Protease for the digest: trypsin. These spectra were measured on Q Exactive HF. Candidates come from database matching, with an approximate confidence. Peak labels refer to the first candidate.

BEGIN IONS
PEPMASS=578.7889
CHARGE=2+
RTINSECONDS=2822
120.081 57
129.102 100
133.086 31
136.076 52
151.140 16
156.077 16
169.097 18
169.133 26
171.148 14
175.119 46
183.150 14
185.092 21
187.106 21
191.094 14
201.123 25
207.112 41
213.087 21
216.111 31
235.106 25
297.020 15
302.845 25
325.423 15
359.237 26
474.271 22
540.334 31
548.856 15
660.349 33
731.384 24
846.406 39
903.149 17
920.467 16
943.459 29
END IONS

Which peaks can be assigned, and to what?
{"y1": 175.119, "y3": 359.237, "y4": 474.271, "y5": 660.349, "y6": 731.384, "y7": 846.406, "y8": 943.459}

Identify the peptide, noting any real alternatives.
1. VNPDAWDIAR	99%

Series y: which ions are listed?
y1, y3, y4, y5, y6, y7 and y8.

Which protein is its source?
Putative amidase C869.01 (IFM46972_01505, A0A8H3N6A7, Aspergillus udagawae), residues 118 to 127; the same sequence is also encoded elsewhere (other genes: 6).